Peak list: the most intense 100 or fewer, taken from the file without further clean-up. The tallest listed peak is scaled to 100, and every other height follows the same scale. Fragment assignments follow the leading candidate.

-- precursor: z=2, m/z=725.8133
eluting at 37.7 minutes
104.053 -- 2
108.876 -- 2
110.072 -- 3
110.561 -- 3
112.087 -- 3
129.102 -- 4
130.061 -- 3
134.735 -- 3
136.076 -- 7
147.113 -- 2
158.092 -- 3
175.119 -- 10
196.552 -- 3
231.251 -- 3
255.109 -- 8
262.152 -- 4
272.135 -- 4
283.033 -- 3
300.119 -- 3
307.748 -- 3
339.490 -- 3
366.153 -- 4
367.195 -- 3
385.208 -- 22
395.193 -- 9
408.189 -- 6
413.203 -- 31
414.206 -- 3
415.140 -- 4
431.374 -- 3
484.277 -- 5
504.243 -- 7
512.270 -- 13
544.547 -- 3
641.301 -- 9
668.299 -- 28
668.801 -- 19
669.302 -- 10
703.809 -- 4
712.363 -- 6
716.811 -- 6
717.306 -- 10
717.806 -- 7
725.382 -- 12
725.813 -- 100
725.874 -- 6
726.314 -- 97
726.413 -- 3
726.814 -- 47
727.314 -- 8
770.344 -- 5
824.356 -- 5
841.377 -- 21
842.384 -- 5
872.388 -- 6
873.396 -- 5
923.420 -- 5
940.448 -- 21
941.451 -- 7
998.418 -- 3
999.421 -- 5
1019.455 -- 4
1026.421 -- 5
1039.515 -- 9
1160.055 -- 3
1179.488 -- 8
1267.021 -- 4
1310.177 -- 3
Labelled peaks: 175.12 [y1 +R] | 262.15 [y2 +S] | 712.36 [y6] | 872.39 [y7 +C[Carbamidomethyl]] | 1019.46 [y8 +F] | 1179.49 [y9 +C[Carbamidomethyl]] | 668.30 [y10++ +R] | 272.14 [b2 +DR] | 1026.42 [b8] | 158.09 [y1-NH3] | 408.19 [y3-NH3] | 255.11 [b2-NH3] | 415.14 [b3-NH3] | 998.42 [a8] | 716.81 [precursor-H2O++] | 717.31 [precursor-NH3++] | 725.81 [precursor++] | 112.09 [imm R-NH3] | 136.08 [imm Y] | 668.80 [y10++ iso1] | 669.30 [y10++ iso2] | 717.81 [precursor-NH3++ iso1] | 726.31 [precursor++ iso1] | 726.81 [precursor++ iso2] | 727.31 [precursor++ iso3] | 873.40 [y7 iso1]
Match: DRC[Carbamidomethyl]FC[Carbamidomethyl]TSVYSR
Confidence: near certain
Formula: C59H91N19O20S2; Calculated monoisotopic mass: 1449.6129 Da; Precursor mass error: -0.6 ppm; Explained intensity: 61%; Cleavages seen: 8 of 10; Protein match: Uricase (uox, A0A671YRD6); Residues: 181-191; Species: Sparus aurata; Measured neutral mass: 1449.612 Da

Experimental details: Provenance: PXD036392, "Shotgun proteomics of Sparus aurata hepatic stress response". Origin (species): Sparus aurata. Label-free shotgun proteomics of gilthead seabream liver to characterise the hepatic stress response. Three separate trials (overcrowding, repeated net handling with air exposure, and hypoxia) each compared a control group with a challenged group in triplicate tanks, with two fish sampled per tank. The sample: material: liver; trial: net handling; time: 45 days. Proteins were subjected to digestion with trypsin. These spectra were measured on Q Exactive.